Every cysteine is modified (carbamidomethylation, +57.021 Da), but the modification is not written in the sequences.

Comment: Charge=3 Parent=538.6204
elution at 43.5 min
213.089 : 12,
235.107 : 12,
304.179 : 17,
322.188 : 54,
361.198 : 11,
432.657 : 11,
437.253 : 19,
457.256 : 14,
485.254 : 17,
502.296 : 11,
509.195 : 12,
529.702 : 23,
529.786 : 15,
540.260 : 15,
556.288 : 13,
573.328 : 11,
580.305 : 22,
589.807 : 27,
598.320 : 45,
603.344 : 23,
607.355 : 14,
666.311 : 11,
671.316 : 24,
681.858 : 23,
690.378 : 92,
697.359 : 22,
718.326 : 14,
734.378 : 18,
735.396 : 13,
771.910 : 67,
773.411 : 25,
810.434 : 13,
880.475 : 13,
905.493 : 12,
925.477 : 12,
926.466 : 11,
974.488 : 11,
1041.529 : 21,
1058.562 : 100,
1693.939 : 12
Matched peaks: 502.296 is y4, 603.344 is y5, 734.378 is y6, 1058.562 is y10, 529.786 is y10++, 598.320 is y11++, 690.378 is y13++, 771.910 is y14++, 235.107 is b2, 556.288 is b5, 880.475 is b9, 1041.529 is y10-NH3, 589.807 is y11-NH3++, 681.858 is y13-NH3++, 322.188 is internal ALH
Putative peptide: AYALHPGGIMTNLQK
Confidence: near certain
Calculated mass: 1612.8395 Da
Intensity explained: 59%
Stretches of unproven order: A3-L4, P6-I9, N12-K15

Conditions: The sample derives from Adineta vaga. Sample details: material: whole animal soluble protein extract. The sample was digested using trypsin. Acquired on timsTOF Pro.